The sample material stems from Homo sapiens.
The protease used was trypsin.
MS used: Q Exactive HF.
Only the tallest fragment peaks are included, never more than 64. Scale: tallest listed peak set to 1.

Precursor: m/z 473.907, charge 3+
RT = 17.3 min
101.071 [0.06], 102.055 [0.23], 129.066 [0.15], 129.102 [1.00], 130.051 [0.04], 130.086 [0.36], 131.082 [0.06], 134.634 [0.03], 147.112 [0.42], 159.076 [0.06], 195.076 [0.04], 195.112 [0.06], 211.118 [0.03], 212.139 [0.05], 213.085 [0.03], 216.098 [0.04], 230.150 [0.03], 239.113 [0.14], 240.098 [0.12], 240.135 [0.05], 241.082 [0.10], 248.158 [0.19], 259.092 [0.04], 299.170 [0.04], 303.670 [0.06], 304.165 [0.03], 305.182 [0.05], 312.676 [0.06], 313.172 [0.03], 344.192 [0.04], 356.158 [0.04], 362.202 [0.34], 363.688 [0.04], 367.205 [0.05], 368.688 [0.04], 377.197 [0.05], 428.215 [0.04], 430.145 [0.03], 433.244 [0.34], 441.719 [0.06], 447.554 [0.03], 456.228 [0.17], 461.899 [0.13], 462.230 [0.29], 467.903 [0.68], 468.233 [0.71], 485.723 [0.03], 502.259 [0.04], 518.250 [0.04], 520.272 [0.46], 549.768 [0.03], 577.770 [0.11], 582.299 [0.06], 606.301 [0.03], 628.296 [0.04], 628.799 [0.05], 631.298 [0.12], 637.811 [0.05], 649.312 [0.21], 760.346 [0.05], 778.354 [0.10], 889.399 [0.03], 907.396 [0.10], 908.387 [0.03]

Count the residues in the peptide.
It has 13 residues.

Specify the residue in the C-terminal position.
Lysine, i.e. K.

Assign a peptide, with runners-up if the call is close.
QQKKEEESAGGTK
Estimated probability: 0.99
Not ruled out: none in contention

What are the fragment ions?
147.112,y1
248.158,y2
305.182,y3
362.202,y4
433.244,y5
520.272,y6
649.312,y7
778.354,y8
907.396,y9
518.250,y10++
582.299,y11++
129.102,y1-H2O
130.086,y1-NH3
230.150,y2-H2O
344.192,y4-H2O
502.259,y6-H2O
631.298,y7-H2O
760.346,y8-H2O
637.811,y12-NH3++
239.113,b2-H2O
240.098,b2-NH3
367.205,b3-H2O
312.676,b5-H2O++
313.172,b5-NH3++
377.197,b6-H2O++
441.719,b7-H2O++
485.723,b8-NH3++
577.770,b11-H2O++
628.296,b12-H2O++
101.071,a1
467.903,p-H2O+++
468.233,p-NH3+++
129.066,int(AG)
131.082,int(SA-CO)
159.076,int(SA)
216.098,int(SAG)
241.082,int(EE-H2O)
259.092,int(EE)
102.055,imm. E
628.799,b12-H2O++ 13C

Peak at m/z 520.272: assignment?
m/z: 520.272 | Ion: y6 | Description: the last 6 residues (SAGGTK), charge 1+

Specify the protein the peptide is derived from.
NEDD8-conjugating enzyme Ubc12 (UBE2M, P61081), residues 9 to 21.

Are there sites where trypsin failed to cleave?
2, C-terminal to K3 and K4.